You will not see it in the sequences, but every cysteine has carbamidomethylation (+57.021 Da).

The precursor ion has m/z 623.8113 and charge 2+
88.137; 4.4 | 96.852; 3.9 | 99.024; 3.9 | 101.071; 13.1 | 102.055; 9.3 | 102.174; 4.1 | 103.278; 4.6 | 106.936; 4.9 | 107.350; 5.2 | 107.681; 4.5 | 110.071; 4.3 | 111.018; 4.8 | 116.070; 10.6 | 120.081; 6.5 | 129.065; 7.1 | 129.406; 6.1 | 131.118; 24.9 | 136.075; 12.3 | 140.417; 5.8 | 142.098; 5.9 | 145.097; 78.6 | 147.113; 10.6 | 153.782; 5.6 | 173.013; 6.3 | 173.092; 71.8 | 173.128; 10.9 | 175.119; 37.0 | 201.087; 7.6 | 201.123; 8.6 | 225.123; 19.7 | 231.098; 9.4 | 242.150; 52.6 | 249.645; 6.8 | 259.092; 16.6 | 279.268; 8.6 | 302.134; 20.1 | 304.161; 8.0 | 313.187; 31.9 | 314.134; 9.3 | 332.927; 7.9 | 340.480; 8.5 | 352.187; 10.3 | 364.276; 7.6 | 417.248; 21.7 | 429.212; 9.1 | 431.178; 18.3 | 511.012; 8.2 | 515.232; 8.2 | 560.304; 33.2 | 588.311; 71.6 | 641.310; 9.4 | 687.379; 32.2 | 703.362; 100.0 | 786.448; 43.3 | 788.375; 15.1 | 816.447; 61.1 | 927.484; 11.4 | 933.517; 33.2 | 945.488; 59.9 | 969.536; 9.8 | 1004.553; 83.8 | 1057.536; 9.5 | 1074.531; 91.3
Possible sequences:
- TAEEIE(me)E(me)LER [90%]
Modifications: methylation on E6 and methylation on E7; Chemical formula: C52H87N13O22; Calculated mass: 1245.6089 Da; Precursor mass error: -0.7 ppm; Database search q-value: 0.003; Residues whose order the peaks leave open: T1-A2
Explained peaks: imm. E (102.055) | a2 (145.097) | b2 (173.092) | y1 (175.119) | int. AE (201.087) | int. EE-CO (231.098) | int. EE (259.092) | b3 (302.134) | y2 (304.161) | y5²⁺ (352.187) | y3 (417.248) | b4 (431.178) | int. EEIE(me) (515.232) | y4 (560.304) | y5 (703.362) | y6 (816.447) | y7-H2O (927.484) | y7 (945.488) | y8 (1074.531)

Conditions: Sample origin: Prevotella intermedia ATCC 25611 = DSM 20706. Sample conditions: strain: ATCC 25611; medium: brain-heart infusion and tryptic soy broth with hemin, vitamin K and cysteine; time: 24 h growth. Proteins were cut into peptides with trypsin. Acquisition instrument: Orbitrap Fusion Lumos.